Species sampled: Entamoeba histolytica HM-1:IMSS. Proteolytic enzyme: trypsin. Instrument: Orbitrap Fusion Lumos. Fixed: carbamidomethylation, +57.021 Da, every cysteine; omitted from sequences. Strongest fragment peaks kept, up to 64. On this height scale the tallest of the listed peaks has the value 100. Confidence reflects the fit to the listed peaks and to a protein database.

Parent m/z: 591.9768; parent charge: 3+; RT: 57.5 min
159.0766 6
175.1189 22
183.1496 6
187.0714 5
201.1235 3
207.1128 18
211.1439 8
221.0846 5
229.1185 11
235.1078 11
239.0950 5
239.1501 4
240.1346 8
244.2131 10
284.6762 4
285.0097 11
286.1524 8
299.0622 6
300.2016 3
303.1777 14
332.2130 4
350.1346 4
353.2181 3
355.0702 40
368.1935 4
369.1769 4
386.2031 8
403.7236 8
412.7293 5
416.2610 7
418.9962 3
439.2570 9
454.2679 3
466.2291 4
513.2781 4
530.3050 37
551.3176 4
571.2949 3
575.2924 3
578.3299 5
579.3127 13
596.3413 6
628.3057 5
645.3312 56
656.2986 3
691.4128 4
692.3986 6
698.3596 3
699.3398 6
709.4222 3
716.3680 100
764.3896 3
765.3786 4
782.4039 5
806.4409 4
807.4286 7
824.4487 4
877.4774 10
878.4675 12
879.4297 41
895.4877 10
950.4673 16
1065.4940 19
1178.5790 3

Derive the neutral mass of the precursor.
Using (m/z − 1.00728) × 3, the mass is 1772.909 Da.

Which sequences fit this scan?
{"QKEPLLDAYADNIQR": "99%"}

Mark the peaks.
175.1189 y1; 303.1777 y2; 416.2610 y3; 530.3050 y4; 645.3312 y5; 716.3680 y6; 879.4297 y7; 950.4673 y8; 1065.4940 y9; 1178.5790 y10; 386.2031 b3; 596.3413 b5; 709.4222 b6; 824.4487 b7; 412.7293 b7^2; 895.4877 b8; 286.1524 y2-NH3; 513.2781 y4-NH3; 628.3057 y5-NH3; 698.3596 y6-H2O; 699.3398 y6-NH3; 239.1501 b2-H2O; 240.1346 b2-NH3; 368.1935 b3-H2O; 369.1769 b3-NH3; 466.2291 b4-NH3; 578.3299 b5-H2O; 579.3127 b5-NH3; 691.4128 b6-H2O; 692.3986 b6-NH3; 806.4409 b7-H2O; 807.4286 b7-NH3; 403.7236 b7-H2O^2; 877.4774 b8-H2O; 878.4675 b8-NH3; 159.0766 internal DA-CO; 183.1496 internal PL-CO; 187.0714 internal DA; 201.1235 internal LD-CO; 207.1128 internal AY-CO; 211.1439 internal PL; 229.1185 internal LD; 235.1078 internal AY; 350.1346 internal DAY; 439.2570 internal PLLD

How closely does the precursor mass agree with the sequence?
The mass error is +1.6 ppm, as the calculated m/z is 591.9758.

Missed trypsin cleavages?
Number missed: 1, directly after K2.

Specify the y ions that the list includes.
y1, y2, y3, y4, y5, y6, y7, y8, y9 and y10.

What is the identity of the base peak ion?
The annotation at m/z 716.3680 is y6, which stands for the last 6 residues (ADNIQR), charge 1+.